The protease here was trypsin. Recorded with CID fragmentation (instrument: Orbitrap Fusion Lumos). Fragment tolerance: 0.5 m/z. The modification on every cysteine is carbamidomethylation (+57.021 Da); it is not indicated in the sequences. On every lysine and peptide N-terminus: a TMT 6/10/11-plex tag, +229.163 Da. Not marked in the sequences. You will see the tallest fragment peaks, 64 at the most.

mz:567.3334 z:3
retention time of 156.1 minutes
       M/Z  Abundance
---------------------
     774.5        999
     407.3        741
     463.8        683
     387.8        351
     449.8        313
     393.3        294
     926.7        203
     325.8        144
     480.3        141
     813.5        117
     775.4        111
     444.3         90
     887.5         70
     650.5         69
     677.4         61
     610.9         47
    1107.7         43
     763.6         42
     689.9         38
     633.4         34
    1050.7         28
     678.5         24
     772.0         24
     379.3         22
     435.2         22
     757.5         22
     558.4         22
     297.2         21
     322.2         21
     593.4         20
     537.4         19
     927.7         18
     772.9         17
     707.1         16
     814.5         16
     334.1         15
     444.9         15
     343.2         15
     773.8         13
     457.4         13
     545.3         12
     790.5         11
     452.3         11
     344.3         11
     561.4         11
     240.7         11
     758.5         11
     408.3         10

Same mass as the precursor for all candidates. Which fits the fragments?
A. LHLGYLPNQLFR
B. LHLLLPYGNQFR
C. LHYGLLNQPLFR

A (LHLGYLPNQLFR). Matching b and y ions: 24 for A, 11 for B and 17 for C.

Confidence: firm
Identified fragments:
y2+: 322.2
y3+: 435.2
y5+: 677.4
y6+: 774.5
y6++: 387.8
y7+: 887.5
y7++: 444.3
y8+: 1050.7
y9+: 1107.7
y10++: 610.9
b2+: 480.3
b3+: 593.4
b3++: 297.2
b4+: 650.5
b4++: 325.8
b5+: 813.5
b5++: 407.3
b6+: 926.7
b6++: 463.8
b10++: 689.9
b11++: 763.6
y6-NH3+: 757.5
y5+ 13C: 678.5
y6-NH3+ 13C: 758.5
y6+ 13C: 775.4
b5+ 13C: 814.5
b6+ 13C: 927.7